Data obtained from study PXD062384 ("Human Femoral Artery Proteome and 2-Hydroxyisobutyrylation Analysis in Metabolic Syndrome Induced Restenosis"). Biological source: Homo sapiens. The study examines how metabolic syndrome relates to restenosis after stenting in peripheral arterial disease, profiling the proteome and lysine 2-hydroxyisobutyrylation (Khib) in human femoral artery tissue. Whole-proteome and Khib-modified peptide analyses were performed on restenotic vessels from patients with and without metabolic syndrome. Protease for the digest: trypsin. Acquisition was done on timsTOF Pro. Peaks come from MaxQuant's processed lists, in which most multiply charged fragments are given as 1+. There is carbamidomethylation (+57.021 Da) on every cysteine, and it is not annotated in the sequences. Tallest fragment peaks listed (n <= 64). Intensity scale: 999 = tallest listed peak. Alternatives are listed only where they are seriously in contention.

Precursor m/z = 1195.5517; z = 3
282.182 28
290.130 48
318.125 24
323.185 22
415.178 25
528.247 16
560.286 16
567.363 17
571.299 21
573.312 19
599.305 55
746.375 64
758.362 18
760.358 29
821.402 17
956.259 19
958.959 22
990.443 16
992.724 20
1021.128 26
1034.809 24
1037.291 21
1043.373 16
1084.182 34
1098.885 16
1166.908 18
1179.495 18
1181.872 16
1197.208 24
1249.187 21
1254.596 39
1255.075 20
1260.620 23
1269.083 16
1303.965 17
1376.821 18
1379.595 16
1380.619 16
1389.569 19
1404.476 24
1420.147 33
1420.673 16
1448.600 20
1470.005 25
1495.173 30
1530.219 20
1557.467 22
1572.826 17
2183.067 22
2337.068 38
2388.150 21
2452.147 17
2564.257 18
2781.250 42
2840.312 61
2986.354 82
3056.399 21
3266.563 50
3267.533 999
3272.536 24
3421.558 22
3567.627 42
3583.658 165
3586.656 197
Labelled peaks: 282.182 = int PLA, 290.130 = a2, 318.125 = b2, 323.185 = y3-H2O, 415.178 = b3, 567.363 = y5, 599.305 = b5, 746.375 = b6, 1379.595 = b25++, 1420.147 = y26++, 2337.068 = y20, 2986.354 = y27, 3267.533 = y30
Candidate peptides: {"MWPLAFGSGMGLGMAYSNCQHDFQAPYLLHGK": "possible, 60%"}